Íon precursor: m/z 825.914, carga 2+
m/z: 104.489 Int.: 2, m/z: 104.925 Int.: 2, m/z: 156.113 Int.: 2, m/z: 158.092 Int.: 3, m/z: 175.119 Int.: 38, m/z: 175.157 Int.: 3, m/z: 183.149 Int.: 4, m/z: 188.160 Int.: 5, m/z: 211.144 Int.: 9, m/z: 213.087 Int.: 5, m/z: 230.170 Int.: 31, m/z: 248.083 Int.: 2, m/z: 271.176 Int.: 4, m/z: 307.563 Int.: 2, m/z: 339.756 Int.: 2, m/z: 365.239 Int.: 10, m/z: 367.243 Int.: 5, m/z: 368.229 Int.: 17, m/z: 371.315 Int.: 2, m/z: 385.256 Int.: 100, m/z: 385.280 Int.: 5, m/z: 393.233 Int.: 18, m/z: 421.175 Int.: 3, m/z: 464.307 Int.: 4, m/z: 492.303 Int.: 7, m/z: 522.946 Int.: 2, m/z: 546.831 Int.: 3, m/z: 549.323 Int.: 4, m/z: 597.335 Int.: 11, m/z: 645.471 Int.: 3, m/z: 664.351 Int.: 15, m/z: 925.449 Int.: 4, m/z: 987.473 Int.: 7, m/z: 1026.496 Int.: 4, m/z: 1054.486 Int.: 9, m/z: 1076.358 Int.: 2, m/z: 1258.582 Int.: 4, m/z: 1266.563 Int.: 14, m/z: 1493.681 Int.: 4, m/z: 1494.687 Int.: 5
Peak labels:
175.119: y1 +R
385.256: y3 +PL
597.335: y5 +PD
987.473: y9
1258.582: y12 +VGD
393.233: b1 +[TMT6plex]-Y
492.303: b2 +V
549.323: b3 +G
664.351: b4 +D
925.449: b7 +SSS
1054.486: b8 +E
1266.563: b10 +PD
158.092: y1-17
271.176: y2-17
367.243: y3-18
368.229: y3-17
365.239: a1
464.307: a2
1026.496: a8
183.149: internal PL-28
211.144: internal PL
213.087: internal PD
230.170: intact tag
Best match: [TMT6plex]-YVGDSSSEPDPLR, probability 99%
PTMs: a TMT 6/10/11-plex tag on the N-terminus | Molecular formula: C68[13C]4H112N17[15N]O26 | Theoretical neutral mass: 1649.8100 Da | Matched intensity: 86% | Observed mass: 1649.813 Da | Residues whose order the peaks leave open: P9-D10, P11-L12

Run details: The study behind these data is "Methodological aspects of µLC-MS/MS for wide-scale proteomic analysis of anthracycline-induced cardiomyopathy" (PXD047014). organism=Oryctolagus cuniculus. Recorded for this sample: strain: New Zealand White; material: left ventricular myocardium; tmt channels: daunorubicin-treated and saline control, 3 animals each. The proteins were cleaved with trypsin. Acquisition details: instrument Q Exactive, fragmentation HCD.